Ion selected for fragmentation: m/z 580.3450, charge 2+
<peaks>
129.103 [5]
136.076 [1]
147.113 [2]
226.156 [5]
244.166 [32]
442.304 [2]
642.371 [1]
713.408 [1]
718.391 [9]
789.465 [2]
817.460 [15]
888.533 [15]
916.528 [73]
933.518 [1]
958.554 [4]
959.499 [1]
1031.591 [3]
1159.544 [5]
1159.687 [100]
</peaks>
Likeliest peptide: LLYRGDVVPK
ID confidence: 99%
PTMs: none; Molecular formula: C54H90N14O14; Calculated mass: 1158.6761 Da; Matched intensity: 95%; Bonds covered: 5 of 9; Observed mass: 1158.675 Da; Stretches of unproven order: Y3-D6
Peaks accounted for:
- 129.103: y1-H2O
- 136.076: imm. Y
- 147.113: y1
- 226.156: y2-H2O
- 244.166: y2
- 442.304: y4
- 718.391: b6
- 789.465: a7
- 817.460: b7
- 888.533: a8
- 916.528: b8
- 933.518: y8
- 1159.687: p

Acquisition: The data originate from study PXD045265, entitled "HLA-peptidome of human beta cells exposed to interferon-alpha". The sample under study is from Homo sapiens. Recorded for this sample: strain: ECN90 beta-cell line; material: pancreatic beta cells; treatment: interferon-alpha; fraction: odd HPLC fractions pool. The spectra come from peptides that were not subjected to protease digestion. Instrument | Q Exactive HF.